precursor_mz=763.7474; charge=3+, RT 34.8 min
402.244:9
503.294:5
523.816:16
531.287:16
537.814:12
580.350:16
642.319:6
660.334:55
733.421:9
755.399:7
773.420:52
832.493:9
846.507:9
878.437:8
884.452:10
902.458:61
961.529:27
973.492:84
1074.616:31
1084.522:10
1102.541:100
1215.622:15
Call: IDAKKYIELLEAEIEELNR
Est. probability: 0.99
Mods: none | Molecular formula: C102H169N25O34 | Error: -2.6 ppm | Bonds covered: 10 of 18 | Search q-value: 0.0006 | Residues the ladder does not order: I1-I7, L17-R19
Peak assignments: y3 at 402.24, y4 at 531.29, y5 at 660.33, y6 at 773.42, y7 at 902.46, y8 at 973.49, y9 at 1102.54, y10 at 1215.62, b7 at 832.49, b8 at 961.53, b9 at 1074.62, b9(2+) at 537.81, y5-18 at 642.32, y6-18 at 755.40, y7-18 at 884.45, y9-18 at 1084.52

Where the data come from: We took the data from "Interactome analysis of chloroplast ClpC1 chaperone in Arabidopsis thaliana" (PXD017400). Organism(s): Arabidopsis thaliana. Sample conditions: material: rosette leaf, StrepTactin affinity eluate. Digestion enzyme: trypsin. Run on Q Exactive.